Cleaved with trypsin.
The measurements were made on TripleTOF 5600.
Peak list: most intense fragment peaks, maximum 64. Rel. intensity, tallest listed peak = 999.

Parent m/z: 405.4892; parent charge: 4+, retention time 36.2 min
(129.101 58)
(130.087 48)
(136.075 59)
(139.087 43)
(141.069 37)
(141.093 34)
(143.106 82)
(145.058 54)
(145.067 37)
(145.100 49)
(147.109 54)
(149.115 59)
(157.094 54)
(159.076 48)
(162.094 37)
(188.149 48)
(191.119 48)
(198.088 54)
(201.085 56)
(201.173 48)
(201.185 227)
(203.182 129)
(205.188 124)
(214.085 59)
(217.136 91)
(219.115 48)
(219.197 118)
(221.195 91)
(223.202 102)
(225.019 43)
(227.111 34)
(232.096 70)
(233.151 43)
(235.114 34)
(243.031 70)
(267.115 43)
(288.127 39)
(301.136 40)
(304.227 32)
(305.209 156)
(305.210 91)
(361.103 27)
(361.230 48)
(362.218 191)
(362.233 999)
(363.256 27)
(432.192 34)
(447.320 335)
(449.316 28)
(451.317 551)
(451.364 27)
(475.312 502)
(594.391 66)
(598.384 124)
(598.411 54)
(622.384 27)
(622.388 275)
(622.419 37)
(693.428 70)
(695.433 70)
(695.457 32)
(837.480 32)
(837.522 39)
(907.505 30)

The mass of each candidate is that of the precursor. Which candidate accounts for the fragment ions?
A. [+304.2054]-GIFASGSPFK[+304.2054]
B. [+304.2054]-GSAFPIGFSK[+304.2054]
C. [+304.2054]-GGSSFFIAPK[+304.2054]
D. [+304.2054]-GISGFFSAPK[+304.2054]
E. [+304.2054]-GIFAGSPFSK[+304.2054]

A fits best. Ion types: b and y; matched: 8 for A, 2 for B, 2 for C, 3 for D and 6 for E.

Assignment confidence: 99%
What each peak is: y1 = 451.317, y2 = 598.384, y3 = 695.433, b1 = 362.233, b2 = 475.312, b3 = 622.388, b4 = 693.428, b6 = 837.480, a2 = 447.320, a3 = 594.391, AS internal = 159.076, cleaved tag = 305.210